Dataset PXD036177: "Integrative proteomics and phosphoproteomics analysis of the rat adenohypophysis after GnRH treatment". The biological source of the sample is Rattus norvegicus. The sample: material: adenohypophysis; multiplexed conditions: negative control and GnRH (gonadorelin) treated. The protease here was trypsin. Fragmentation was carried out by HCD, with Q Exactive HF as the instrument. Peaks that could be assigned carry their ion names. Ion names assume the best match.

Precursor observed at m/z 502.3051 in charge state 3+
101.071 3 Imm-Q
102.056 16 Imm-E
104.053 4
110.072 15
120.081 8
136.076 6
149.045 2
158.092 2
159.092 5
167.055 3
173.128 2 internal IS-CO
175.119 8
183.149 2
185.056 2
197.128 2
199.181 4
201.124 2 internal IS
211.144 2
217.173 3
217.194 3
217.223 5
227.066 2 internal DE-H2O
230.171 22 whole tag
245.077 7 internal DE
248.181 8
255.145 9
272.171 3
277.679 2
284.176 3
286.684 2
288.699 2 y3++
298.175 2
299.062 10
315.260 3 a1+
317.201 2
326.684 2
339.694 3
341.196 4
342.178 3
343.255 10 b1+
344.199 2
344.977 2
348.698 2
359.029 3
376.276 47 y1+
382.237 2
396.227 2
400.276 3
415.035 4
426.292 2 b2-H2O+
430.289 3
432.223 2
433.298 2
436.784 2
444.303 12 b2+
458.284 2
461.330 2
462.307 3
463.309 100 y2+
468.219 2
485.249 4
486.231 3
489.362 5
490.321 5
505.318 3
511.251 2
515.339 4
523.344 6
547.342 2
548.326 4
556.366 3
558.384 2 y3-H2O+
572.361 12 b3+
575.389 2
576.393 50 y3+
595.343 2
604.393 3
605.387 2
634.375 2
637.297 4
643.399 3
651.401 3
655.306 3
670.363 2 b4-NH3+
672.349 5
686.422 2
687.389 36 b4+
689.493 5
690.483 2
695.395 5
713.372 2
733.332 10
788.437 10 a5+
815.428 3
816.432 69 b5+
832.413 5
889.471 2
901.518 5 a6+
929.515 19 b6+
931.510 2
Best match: [TMT6plex]-LTQDEIISK[TMT6plex]
How sure: 0.99
Precursor mass error: +1.4 ppm
Bonds covered: 8 of 8
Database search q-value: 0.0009
Taxon: Rattus norvegicus
Observed mass: 1503.893 Da